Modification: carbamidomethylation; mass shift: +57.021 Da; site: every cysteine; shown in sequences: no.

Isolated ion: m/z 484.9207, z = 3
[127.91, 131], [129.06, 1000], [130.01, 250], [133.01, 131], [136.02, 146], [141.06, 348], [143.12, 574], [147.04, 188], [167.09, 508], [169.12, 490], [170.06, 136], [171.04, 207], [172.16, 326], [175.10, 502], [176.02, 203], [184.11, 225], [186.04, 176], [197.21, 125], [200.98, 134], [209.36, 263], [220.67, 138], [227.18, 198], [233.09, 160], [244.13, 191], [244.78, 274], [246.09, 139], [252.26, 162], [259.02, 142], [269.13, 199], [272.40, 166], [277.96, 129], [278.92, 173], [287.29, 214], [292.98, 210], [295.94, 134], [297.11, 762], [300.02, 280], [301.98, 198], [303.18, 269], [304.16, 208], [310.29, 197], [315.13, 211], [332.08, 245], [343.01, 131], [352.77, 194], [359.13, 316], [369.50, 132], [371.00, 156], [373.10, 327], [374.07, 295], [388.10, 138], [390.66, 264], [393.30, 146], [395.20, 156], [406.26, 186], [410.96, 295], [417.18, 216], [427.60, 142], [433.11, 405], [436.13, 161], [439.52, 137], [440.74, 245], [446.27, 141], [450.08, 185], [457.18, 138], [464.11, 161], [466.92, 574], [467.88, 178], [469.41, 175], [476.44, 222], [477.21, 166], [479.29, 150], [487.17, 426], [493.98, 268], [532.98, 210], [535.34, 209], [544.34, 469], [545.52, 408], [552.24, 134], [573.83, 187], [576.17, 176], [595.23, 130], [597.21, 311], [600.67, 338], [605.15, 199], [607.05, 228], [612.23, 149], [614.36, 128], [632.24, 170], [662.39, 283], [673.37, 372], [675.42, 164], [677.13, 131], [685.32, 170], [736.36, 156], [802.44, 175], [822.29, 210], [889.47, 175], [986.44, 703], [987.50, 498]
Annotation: [(129.06, "y1-H2O"), (297.11, "y8+++"), (986.44, "y9"), (143.12, "a2"), (987.50, "y9 13C"), (544.34, "y5"), (487.17, "y4"), (673.37, "y6"), (303.18, "y2"), (493.98, "y9++"), (390.66, "b8++"), (171.04, "b2"), (147.04, "y1"), (802.44, "y7"), (889.47, "y8")]
Peptide matches:
- VAPAQPSEEGPSRK - 99%
Modified residues: none
Formula: C61H101N19O22
Error: +2.3 ppm
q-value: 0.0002
Measured neutral mass: 1451.740 Da

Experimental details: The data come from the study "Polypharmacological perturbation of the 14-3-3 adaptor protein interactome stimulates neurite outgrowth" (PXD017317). Organism: Rattus norvegicus. Conditions of this sample: material: cortical neuron lysate; time: 7 days in vitro; extract: GST-14-3-3 epsilon pull-down. Digestion enzyme: trypsin. The instrument in this experiment was Orbitrap Fusion. Fragment tolerance: 0.5 m/z.